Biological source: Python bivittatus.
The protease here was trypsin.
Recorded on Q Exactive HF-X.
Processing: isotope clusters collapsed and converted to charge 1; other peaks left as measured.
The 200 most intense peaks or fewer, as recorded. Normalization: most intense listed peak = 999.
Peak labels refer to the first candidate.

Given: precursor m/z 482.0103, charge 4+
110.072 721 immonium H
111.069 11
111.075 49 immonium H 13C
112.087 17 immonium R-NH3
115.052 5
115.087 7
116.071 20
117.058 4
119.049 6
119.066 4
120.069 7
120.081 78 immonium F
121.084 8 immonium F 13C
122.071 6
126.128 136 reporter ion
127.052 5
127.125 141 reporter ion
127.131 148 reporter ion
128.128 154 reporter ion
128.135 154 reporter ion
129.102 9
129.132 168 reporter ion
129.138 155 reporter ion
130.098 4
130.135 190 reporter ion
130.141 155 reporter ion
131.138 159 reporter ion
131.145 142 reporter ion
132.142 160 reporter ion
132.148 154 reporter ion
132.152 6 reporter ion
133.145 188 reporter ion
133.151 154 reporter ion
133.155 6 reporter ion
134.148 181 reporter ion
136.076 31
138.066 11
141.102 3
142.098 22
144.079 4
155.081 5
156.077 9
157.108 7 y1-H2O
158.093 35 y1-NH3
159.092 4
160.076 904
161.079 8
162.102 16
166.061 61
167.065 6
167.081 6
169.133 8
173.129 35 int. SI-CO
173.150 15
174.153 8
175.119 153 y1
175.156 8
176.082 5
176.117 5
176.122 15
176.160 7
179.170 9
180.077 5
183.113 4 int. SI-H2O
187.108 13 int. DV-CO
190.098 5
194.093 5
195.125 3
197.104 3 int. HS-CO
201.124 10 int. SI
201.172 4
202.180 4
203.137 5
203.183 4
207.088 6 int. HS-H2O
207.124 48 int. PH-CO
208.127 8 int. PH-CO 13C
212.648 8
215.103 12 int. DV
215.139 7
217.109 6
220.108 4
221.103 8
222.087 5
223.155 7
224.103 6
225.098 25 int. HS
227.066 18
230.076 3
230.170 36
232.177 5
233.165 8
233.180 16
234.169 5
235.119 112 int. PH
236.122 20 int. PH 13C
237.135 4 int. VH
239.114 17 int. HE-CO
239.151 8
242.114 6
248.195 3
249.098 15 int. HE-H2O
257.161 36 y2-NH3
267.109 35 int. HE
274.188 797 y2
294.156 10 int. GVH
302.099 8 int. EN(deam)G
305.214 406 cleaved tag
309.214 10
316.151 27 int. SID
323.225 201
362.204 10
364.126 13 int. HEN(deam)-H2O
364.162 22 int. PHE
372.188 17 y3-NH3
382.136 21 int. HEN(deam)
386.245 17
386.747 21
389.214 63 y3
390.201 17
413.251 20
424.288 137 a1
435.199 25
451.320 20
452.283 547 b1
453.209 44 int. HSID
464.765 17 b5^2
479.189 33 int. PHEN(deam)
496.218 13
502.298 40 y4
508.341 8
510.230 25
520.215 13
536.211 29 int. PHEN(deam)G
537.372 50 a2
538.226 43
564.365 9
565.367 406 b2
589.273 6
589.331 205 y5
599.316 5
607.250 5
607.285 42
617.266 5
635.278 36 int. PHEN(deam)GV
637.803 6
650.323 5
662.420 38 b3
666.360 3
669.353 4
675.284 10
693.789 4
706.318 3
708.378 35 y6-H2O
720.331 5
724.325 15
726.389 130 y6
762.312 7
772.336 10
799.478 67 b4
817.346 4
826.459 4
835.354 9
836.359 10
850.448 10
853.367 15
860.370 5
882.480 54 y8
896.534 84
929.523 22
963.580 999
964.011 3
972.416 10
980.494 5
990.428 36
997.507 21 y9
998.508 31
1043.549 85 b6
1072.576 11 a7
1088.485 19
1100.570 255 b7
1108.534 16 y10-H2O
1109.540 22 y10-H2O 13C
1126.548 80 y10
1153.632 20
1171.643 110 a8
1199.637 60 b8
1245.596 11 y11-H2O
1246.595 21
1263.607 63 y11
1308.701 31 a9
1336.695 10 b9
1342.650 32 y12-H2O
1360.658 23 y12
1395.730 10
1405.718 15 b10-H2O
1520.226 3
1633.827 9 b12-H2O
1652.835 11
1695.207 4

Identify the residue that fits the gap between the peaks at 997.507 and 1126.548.
The spacing of 129.041 matches glutamate (E), whose residue mass is 129.043.

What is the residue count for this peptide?
14 residues long.

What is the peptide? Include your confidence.
(tmtpro)-FIPHEN(deam)GVHSIDVR (confidence 0.99)